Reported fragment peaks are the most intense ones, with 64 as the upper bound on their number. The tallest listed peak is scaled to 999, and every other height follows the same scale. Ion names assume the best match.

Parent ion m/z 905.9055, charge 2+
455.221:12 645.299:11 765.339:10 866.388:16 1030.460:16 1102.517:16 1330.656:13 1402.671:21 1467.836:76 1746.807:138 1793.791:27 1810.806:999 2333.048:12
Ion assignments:
b6 645.299
y7 765.339
y8 866.388
y10-CH4SO 1102.517
prec 1810.806
Call: GQTC[+57.0215]VVHYTGM[+15.9949]LEDGK 60%; anything else 40%

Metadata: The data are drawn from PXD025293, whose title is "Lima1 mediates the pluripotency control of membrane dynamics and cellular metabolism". Sample organism: Mus musculus. Experimental condition: treatment: proximity-dependent biotinylation of Lima1 interactors; extract: anti-biotin antibody enrichment of biotinylated peptides. Enzyme: trypsin. Mass spectrometer used: timsTOF Pro. Fragment m/z values are singly charged equivalents where a charge could be assigned, and as recorded otherwise.